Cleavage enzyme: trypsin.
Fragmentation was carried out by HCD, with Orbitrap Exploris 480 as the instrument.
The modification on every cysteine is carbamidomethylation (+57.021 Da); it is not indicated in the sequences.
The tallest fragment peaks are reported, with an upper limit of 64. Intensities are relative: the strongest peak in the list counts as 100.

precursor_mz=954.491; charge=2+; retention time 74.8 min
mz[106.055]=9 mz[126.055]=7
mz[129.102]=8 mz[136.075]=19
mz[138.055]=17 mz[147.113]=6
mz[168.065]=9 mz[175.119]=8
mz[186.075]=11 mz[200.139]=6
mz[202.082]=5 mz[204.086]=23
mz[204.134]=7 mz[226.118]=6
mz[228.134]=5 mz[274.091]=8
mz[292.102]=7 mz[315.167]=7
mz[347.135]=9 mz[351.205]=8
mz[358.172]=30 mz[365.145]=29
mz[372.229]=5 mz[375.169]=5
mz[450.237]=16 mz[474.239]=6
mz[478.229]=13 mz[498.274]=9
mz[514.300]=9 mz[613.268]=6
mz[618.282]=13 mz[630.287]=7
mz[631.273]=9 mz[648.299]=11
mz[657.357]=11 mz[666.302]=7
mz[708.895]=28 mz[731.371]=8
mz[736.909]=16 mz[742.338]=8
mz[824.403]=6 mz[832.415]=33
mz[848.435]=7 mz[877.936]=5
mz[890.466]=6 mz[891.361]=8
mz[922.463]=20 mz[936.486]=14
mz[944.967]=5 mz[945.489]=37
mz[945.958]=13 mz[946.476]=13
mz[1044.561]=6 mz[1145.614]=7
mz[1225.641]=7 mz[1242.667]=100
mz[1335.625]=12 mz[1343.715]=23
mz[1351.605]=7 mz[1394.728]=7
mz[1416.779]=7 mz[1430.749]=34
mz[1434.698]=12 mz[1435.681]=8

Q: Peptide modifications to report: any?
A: Nope.

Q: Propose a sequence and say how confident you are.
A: YSNLSTPTVITLNDNAGK
Chance of being right: 99%

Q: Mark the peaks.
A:
ion	m/z
y(1)-H2O	129.102
Y immonium	136.075
y(1)	147.113
internal NL-CO	200.139
internal SN	202.082
y(2)	204.134
internal NL	228.134
internal SNL	315.167
b(3)-H2O	347.135
b(3)	365.145
a(4)	450.237
b(4)	478.229
y(6)	618.282
b(6)-H2O	648.299
b(6)	666.302
y(7)	731.371
y(8)	832.415
y(10)	1044.561
y(11)	1145.614
y(12)-NH3	1225.641
y(12)	1242.667
y(13)	1343.715
y(14)	1430.749

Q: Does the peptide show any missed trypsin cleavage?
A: No, none.

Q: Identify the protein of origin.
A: Prolyl tripeptidyl peptidase (ptpA_2, A0A6N2WFJ8, Bacteroides intestinalis), residues 496 to 513 (other genes whose proteins hold it: 6).

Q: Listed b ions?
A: b3, b4 and b6.

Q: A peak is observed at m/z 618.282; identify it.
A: The ion y(6) gives the peak at m/z 618.282; it corresponds to the last 6 residues (NDNAGK), charge 1+.